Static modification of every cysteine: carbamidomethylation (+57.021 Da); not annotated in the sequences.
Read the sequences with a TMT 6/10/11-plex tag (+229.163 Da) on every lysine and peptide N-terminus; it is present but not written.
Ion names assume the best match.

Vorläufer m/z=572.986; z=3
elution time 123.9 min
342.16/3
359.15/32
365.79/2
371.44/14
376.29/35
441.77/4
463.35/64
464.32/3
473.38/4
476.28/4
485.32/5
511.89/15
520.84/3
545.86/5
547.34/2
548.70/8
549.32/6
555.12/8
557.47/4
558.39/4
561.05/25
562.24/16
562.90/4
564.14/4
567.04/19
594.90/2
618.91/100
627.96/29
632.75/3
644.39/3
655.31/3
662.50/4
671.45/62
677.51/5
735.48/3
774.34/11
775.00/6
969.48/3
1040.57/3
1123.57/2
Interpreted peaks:
376.29 → y1+
463.35 → y2+
677.51 → y4+
557.47 → y8++
735.48 → b4+
441.77 → b5++
969.48 → b6+
485.32 → b6++
1040.57 → b7+
520.84 → b7++
627.96 → b9++
671.45 → b10++
476.28 → b6-H2O++
511.89 → b7-H2O++
1123.57 → b8-H2O+
618.91 → b9-H2O++
662.50 → b10-H2O++
548.70 → y8-H2O++ or y8-NH3++
567.04 → precursor-H2O+++
464.32 → y2+ 13C
Top hit: QVM[Oxidation]MFSATLSK (0.65); or QVMM[Oxidation]FSATLSK (0.35)
Source protein: Spliceosome RNA helicase DDX39B (DDX39B, Q13838) | Taxon: Homo sapiens

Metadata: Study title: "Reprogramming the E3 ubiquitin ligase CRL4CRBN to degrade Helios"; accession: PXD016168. Sample source (organism): Homo sapiens. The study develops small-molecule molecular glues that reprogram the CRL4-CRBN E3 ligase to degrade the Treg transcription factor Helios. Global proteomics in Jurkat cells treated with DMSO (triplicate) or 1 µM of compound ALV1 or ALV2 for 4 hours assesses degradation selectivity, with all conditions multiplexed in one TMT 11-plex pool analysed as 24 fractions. Sample details: run type: fraction series; strain: Jurkat; material: cells; health: T-cell acute lymphoblastic leukemia cell line; time: 4 hours; tmt channels: vehicle (DMSO) x3, ALV1 1 µM, ALV2 1 µM; fraction: 14. Protease used: trypsin. Spectra were acquired by CID fragmentation; the instrument was Orbitrap Fusion Lumos. Expect fragment mass errors of up to 0.5 m/z.